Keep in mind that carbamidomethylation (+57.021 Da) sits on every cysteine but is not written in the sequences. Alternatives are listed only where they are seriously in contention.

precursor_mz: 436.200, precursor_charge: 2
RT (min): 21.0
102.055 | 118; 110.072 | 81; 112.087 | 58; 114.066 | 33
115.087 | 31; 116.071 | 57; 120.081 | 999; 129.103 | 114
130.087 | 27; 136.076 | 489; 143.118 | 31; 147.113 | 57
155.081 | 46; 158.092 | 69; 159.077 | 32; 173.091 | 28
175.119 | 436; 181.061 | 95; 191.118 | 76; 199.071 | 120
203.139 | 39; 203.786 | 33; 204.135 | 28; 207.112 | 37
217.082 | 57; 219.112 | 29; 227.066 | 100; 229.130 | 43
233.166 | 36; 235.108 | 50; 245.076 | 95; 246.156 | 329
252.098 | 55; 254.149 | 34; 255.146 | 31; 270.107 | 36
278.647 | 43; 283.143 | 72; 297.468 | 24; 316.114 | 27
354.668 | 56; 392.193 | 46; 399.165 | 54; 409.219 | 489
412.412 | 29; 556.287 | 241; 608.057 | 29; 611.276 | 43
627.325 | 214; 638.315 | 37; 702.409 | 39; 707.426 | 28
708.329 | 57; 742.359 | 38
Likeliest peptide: EDAFYAR
Confidence: 99%
Modified residues: none; Elemental formula: C39H54N10O13; Share of listed intensity explained: 72%; Backbone bonds with an ion: 5 of 6; Source protein: Membrane-bound acylglycerophosphatidylinositol O-acyltransferase MBOAT7 (MBOAT7, Q96N66); Protein positions: 219-225; Organism: Homo sapiens; Measured neutral mass: 870.385 Da; Order not shown by the fragments: E1-D2
What each peak is: a1 (102.055); immonium R-NH3 (112.087); immonium F (120.081); immonium Y (136.076); y1-NH3 (158.092); y1 (175.119); internal-AF-CO (191.118); internal-YA-CO (207.112); a2 (217.082); internal-AF (219.112); b2-H2O (227.066); y2-NH3 (229.130); internal-YA (235.108); b2 (245.076); y2 (246.156); y4^2 (278.647); b3 (316.114); y3-NH3 (392.193); y3 (409.219); y4 (556.287); y5 (627.325)

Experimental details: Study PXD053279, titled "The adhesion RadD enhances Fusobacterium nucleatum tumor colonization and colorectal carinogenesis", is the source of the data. The sample derives from Homo sapiens. Sample details: strain: HCT116 (prey membrane proteins); material: streptavidin pull-down eluate; genotype: radD deletion F. nucleatum bait; treatment: bait: biotinylated F. nucleatum membrane proteins. Protein cleavage by trypsin. Instrument: Q Exactive HF; fragmentation: HCD.